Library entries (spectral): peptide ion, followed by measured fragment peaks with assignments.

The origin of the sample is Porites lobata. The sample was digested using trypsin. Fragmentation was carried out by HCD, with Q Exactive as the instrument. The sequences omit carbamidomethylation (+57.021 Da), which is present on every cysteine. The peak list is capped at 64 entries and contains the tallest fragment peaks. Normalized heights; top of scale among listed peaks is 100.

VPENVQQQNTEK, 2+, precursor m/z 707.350
101.071:5 [Imm-Q]
126.055:5
129.102:19 [y(1)-H2O]
130.086:9 [y(1)-NH3]
147.113:22 [y(1)]
152.057:22
169.134:16 [a(2)]
175.119:5
178.053:5
197.128:19 [b(2)]
199.108:9 [PE-CO internal]
204.134:5
210.025:11
226.082:5
227.103:20 [PE internal]
234.145:8
243.109:29 [QN internal]
244.165:5
251.068:5
258.145:8 [y(2)-H2O]
276.155:9 [y(2)]
301.187:66
302.153:6
326.171:7 [b(3)]
335.192:14
341.146:15 [PEN internal]
373.189:6
377.202:8 [y(3)]
379.171:6
394.183:4
406.172:13
406.229:8
412.219:10 [a(4)]
423.188:6 [b(4)-NH3]
440.214:23 [b(4)]
446.241:6
464.250:14
489.221:17
491.246:11 [y(4)]
511.287:12 [a(5)]
537.271:9
539.283:11 [b(5)]
543.259:5
568.271:5 [PENVQ internal]
619.305:14 [y(5)]
639.807:4
640.300:5
640.792:4
648.813:6 [y(11)-H2O++]
649.305:22 [y(11)-NH3++]
657.818:100 [y(11)++]
667.340:4 [b(6)]
689.314:6
689.367:5
690.320:7
698.344:6 [precursor-H2O++]
698.840:16 [precursor-NH3++]
730.333:5 [y(6)-NH3]
747.364:16 [y(6)]
858.394:11 [y(7)-NH3]
875.421:29 [y(7)]
974.490:9 [y(8)]
1088.534:22 [y(9)]
1217.575:17 [y(10)]
How sure: confident

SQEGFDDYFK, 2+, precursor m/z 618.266
86.097:100
87.056:5
88.040:8 [Imm-D]
101.071:10 [Imm-Q]
102.055:9 [Imm-E]
104.053:7
105.066:39
120.081:59 [Imm-F]
122.081:17
129.102:23 [y(1)-H2O]
130.086:12 [y(1)-NH3]
136.076:28 [Imm-Y]
141.102:5
143.118:7
147.113:26 [y(1)]
159.092:14
169.133:6
171.113:8
173.128:6
175.119:8
178.053:5
181.061:16
183.113:7
185.165:9
187.108:7
199.071:13 [b(2)-NH3]
199.180:9
201.123:97
210.025:20
212.103:6
213.087:11
213.160:7
215.139:6
216.098:42 [b(2)]
217.082:6
217.097:6
227.102:6
228.134:17
229.118:17
233.165:16
234.145:9
243.134:5
244.165:6
245.077:9
245.093:6
249.160:14
251.068:37
262.118:8
294.181:10 [y(2)]
333.192:7
375.155:6
414.271:12
434.261:11
457.245:6 [y(3)]
487.272:6
505.300:6
572.273:6 [y(4)]
599.262:13
687.299:5 [y(5)]
761.456:7
891.389:14 [y(7)]
973.539:6
1005.530:16
1020.431:12 [y(8)]
How sure: confident